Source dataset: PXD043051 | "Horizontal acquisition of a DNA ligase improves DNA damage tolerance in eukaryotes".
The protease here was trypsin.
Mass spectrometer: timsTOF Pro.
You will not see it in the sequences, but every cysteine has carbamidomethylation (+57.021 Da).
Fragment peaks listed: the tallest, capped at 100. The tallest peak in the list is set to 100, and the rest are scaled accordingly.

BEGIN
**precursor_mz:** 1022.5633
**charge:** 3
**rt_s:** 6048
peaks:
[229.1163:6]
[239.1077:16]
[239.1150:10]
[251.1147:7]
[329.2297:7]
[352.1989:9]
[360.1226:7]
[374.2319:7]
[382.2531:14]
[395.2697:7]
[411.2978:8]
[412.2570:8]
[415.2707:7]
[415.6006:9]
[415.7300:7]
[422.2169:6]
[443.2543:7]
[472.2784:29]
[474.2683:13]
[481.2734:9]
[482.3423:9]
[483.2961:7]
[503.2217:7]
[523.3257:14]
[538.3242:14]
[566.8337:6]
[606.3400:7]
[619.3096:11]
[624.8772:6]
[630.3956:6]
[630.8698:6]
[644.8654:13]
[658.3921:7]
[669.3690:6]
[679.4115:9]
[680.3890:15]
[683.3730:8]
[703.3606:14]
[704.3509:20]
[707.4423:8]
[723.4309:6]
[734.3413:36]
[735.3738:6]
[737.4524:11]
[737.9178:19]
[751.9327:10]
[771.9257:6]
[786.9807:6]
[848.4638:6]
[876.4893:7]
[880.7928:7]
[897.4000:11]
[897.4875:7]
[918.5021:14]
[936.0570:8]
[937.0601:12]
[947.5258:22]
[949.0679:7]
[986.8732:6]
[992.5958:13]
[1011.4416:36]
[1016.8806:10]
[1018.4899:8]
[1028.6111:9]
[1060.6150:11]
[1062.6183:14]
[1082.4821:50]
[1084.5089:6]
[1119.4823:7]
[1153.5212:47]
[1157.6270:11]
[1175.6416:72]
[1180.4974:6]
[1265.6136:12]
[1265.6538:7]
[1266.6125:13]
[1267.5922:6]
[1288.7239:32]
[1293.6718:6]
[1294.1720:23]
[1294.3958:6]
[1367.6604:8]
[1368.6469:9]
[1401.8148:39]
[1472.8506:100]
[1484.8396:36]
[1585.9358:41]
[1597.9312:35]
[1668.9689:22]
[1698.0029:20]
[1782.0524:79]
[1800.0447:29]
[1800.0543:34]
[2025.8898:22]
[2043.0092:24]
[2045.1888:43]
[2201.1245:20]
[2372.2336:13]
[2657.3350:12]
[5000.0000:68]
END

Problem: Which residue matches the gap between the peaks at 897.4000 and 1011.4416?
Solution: The gap equals 114.0416 and corresponds to asparagine (N), which has a residue mass of 114.0429.

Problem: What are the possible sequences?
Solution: LALPGAAISHTLVIDLLTIAANYDM(ox)PDLK (prob. 99%)

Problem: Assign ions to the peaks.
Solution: 352.20: HTL internal, 360.12: DM(ox)P internal, 395.27: b4, 443.25: DLLT internal, 472.28: y4, 523.33: b6, 619.31: y5, 679.41: b14²⁺, 707.44: b8, 734.34: y6, 897.40: y7, 992.60: b20²⁺, 1011.44: y8, 1016.88: parent-NH3³⁺, 1018.49: y9-CH4SO, 1082.48: y9, 1153.52: y10, 1266.61: y11, 1367.66: y12, 1472.85: b15, 1585.94: b16, 1782.05: b18-H2O, 1800.05: b18

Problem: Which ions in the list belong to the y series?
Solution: y4, y5, y6, y7, y8, y9, y10, y11 and y12.

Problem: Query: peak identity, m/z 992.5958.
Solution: Peak at m/z 992.5958, assigned b20²⁺: the first 20 residues (LALPGAAISHTLVIDLLTIA), charge 2+.

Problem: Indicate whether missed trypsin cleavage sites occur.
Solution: No.

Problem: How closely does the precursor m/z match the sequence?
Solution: We calculate m/z 1022.5579, so the error is +5.3 ppm.